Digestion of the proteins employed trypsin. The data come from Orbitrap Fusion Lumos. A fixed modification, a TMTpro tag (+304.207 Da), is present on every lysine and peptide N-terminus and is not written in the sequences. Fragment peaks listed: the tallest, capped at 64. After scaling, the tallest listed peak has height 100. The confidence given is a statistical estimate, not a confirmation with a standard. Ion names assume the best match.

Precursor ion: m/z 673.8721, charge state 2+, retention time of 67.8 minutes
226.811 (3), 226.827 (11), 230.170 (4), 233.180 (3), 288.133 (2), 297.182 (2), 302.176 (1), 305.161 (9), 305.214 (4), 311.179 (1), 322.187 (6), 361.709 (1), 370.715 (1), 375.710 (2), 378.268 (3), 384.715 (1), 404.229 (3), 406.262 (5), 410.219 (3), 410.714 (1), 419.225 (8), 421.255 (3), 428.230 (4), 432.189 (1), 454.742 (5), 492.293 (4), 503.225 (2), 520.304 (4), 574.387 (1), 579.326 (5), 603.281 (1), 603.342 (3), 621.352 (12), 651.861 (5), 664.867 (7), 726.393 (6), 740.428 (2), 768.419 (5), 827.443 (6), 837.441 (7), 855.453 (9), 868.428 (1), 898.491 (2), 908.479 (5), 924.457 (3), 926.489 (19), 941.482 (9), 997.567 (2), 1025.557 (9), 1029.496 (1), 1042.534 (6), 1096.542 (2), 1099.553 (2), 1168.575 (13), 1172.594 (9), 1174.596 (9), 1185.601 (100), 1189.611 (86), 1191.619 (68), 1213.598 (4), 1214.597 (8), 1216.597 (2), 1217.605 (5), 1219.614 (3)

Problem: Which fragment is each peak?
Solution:
m/z 322.187: y2 +FR
m/z 421.255: y3 +V
m/z 492.293: y4 +A
m/z 579.326: y5 +S
m/z 726.393: y6 +F
m/z 827.443: y7 +T
m/z 941.482: y8 +N
m/z 406.262: b1 +T
m/z 520.304: b2 +N
m/z 621.352: b3 +T
m/z 768.419: b4 +F
m/z 855.453: b5 +S
m/z 926.489: b6 +A
m/z 1025.557: b7 +V
m/z 305.161: y2-NH3
m/z 404.229: y3-NH3
m/z 924.457: y8-NH3
m/z 603.342: b3-H2O
m/z 837.441: b5-H2O
m/z 908.479: b6-H2O
m/z 378.268: a1
m/z 740.428: a4
m/z 898.491: a6
m/z 997.567: a7
m/z 664.867: precursor-H2O(2+)
m/z 305.214: cleaved tag

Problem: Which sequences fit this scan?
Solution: TNTFSAVFR - 99%